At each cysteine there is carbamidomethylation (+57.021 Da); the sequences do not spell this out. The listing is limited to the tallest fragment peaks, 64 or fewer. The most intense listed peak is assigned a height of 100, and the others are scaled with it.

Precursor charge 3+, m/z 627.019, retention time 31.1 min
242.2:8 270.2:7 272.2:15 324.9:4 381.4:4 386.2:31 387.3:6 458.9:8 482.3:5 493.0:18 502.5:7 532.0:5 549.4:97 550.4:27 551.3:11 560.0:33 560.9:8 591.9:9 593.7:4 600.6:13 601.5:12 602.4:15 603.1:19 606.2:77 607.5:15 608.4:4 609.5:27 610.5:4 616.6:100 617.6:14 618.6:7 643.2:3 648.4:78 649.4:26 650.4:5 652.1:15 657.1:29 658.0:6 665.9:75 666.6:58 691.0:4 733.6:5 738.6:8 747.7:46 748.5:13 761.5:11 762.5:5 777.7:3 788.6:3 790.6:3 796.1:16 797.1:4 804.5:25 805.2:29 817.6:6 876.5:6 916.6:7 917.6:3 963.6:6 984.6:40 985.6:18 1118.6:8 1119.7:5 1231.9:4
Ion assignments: 272.2 y2; 324.9 y5^2; 381.4 y6^2; 386.2 y3; 387.3 y3+i; 458.9 b9^2; 482.3 y8^2; 502.5 b10^2; 532.0 y9^2; 549.4 y4; 550.4 y4+i; 560.0 b11^2; 607.5 b12-H2O^2; 616.6 b12^2; 648.4 y5; 649.4 y5+i; 657.1 b13-H2O^2; 665.9 b13^2; 666.6 y12^2; 738.6 b14-H2O^2; 747.7 b14^2; 761.5 y6; 762.5 y6+i; 804.5 b15^2; 817.6 b8; 876.5 y7; 916.6 b9; 917.6 b9+i; 963.6 y8; 1118.6 b11; 1119.7 b11+i; 1231.9 b12
Proposed peptides:
* SLLHPGLVVSDIVYNPR	almost certain
Elemental formula: C86H139N23O24
Explained intensity: 64%
Cleavages seen: 9 of 16
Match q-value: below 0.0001
Measured neutral mass: 1878.035 Da
Residues the ladder does not order: S1-P5, G6-V8, P16-R17

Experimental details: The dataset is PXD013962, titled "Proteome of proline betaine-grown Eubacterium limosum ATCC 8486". This one is from Eubacterium limosum. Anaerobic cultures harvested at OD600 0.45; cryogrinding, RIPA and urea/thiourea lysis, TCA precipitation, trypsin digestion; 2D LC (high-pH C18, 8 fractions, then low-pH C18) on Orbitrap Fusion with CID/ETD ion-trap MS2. Sample conditions: strain: ATCC 8486; material: cells; medium: defined medium with 50 mM proline betaine; treatment: growth substrate proline betaine. For digestion, trypsin was used. Mass spectrometer used: Orbitrap Fusion. Low-resolution MS/MS; allow 0.5 m/z on fragment masses.